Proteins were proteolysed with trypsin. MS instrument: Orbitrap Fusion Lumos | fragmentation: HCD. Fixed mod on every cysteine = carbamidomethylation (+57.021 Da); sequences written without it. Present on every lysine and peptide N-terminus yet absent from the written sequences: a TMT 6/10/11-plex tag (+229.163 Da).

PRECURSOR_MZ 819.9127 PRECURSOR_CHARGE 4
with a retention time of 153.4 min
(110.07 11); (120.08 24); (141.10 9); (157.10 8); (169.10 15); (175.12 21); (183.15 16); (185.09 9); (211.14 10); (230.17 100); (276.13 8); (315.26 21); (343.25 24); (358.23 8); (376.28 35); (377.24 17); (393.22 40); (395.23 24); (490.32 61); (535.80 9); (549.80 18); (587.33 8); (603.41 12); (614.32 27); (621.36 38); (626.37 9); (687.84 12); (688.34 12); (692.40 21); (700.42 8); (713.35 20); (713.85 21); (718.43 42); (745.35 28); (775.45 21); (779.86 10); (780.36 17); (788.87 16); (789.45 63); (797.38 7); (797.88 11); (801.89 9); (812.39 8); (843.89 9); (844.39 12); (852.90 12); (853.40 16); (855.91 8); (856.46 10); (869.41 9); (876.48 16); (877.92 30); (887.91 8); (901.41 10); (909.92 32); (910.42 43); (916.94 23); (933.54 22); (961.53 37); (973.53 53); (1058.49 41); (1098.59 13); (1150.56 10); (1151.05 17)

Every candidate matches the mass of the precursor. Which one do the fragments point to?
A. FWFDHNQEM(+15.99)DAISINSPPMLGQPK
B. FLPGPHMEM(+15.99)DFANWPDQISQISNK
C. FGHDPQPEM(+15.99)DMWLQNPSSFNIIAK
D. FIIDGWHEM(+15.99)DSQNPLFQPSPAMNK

Answer D: FIIDGWHEM(+15.99)DSQNPLFQPSPAMNK. For the b and y ions, the match counts are 2 for A, 3 for B, 2 for C and 21 for D.

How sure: confident, 99%
What each peak is: 110.07 (Imm-H), 120.08 (Imm-F), 141.10 (internal PA-CO), 157.10 (internal PS-CO), 169.10 (internal PA), 183.15 (internal PL-CO), 185.09 (internal PS), 211.14 (internal PL), 230.17 (tag ion), 276.13 (internal FQ), 376.28 (y1), 377.24 (b1), 395.23 (y5²⁺), 490.32 (b2), 549.80 (b7²⁺), 603.41 (b3), 614.32 (b8²⁺), 621.36 (y3), 687.84 (b9²⁺), 688.34 (b9²⁺ isotope), 692.40 (y4), 700.42 (b4-H2O), 718.43 (b4), 745.35 (b10²⁺), 775.45 (b5), 779.86 (b11-H2O²⁺), 780.36 (b11-H2O²⁺ isotope), 788.87 (b11²⁺), 789.45 (y5), 843.89 (b12-H2O²⁺), 844.39 (b12-H2O²⁺ isotope), 852.90 (b12²⁺), 853.40 (b12²⁺ isotope), 876.48 (y6), 901.41 (b13-NH3²⁺), 909.92 (b13²⁺), 910.42 (b13²⁺ isotope), 933.54 (a6), 961.53 (b6), 973.53 (y7), 1098.59 (b7)